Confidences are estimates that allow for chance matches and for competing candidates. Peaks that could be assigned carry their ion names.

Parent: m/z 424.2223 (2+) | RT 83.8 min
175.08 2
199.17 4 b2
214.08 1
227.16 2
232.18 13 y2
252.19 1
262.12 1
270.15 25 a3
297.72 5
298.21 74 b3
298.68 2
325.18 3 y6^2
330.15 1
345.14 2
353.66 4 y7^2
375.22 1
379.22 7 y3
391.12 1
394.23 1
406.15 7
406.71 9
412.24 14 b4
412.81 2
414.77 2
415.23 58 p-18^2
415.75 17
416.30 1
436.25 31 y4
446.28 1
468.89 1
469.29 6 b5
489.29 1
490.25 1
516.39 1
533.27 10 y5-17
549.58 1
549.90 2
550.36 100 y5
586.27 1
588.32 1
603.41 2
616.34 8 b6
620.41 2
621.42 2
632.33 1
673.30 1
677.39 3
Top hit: [Formyl]-LGVNGFGR
Estimated probability: 0.90
Molecular formula: C37H58N12O11
Monoisotopic mass: 846.4348 Da
Matched intensity: 81%
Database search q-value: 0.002
Order not fixed by the main ion series: G7-R8

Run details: Sample: Prymnesium parvum. Experimental condition: strain: 12B1; material: lyophilized cell pellet; extract: tryptic peptides (urea/SDS lysate). Cleaved with trypsin. MS2 spectra: CID, acquired on Orbitrap Fusion. Low-resolution MS/MS; allow 0.5 m/z on fragment masses.